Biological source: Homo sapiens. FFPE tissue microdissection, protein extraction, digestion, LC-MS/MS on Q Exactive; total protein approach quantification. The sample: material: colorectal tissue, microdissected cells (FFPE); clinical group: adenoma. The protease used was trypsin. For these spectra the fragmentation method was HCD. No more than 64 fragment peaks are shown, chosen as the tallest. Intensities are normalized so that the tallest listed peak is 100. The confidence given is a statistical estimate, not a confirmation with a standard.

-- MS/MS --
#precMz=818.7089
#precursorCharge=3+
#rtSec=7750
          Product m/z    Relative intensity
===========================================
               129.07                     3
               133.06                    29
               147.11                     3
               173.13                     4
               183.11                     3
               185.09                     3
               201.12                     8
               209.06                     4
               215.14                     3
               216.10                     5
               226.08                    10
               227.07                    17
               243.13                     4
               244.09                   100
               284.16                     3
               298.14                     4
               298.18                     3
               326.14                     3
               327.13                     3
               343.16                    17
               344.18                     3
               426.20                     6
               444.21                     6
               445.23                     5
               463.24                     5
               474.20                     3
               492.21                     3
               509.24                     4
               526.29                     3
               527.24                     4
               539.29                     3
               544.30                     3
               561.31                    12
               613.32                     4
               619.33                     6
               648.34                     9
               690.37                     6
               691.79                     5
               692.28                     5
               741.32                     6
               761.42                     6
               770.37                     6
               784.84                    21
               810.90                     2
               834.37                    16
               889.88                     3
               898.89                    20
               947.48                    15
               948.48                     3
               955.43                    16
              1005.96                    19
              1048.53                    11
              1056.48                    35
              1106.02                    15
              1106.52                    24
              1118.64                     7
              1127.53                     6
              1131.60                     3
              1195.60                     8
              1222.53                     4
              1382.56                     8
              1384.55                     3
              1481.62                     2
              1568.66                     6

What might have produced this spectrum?
DQVTTLEVSVC(cam)DC(cam)EGAAGVC(cam)RK
Confidence: 99%
Close rivals: -

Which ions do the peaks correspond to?
147.11 [y1], 463.24 [y3], 619.33 [y5], 690.37 [y6], 947.48 [y9], 1222.53 [y11], 1382.56 [y12], 691.79 [y12++], 1481.62 [y13], 741.32 [y13++], 1568.66 [y14], 784.84 [y14++], 834.37 [y15++], 898.89 [y16++], 955.43 [y17++], 1005.96 [y18++], 1056.48 [y19++], 1106.02 [y20++], 244.09 [b2], 343.16 [b3], 444.21 [b4], 889.88 [y16-H2O++], 226.08 [b2-H2O], 227.07 [b2-NH3], 326.14 [b3-NH3], 426.20 [b4-H2O], 527.24 [b5-H2O], 216.10 [a2], 129.07 [int. GA], 173.13 [int. VT-CO], 183.11 [int. VT-H2O], 201.12 [int. VT], 215.14 [int. TL], 243.13 [int. LE], 344.18 [int. TLE], 445.23 [int. TTLE], 1106.52 [y20++ isotope]

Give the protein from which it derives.
Cadherin-1 (CDH1, P12830), residues 676 to 697.

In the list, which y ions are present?
y1, y3, y5, y6, y9, y11, y12, y13, y14, y15, y16, y17, y18, y19 and y20.

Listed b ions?
b2, b3 and b4.

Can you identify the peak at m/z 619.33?
mz=619.33; ion=y5; description=the last 5 residues (GVCRK), charge 1+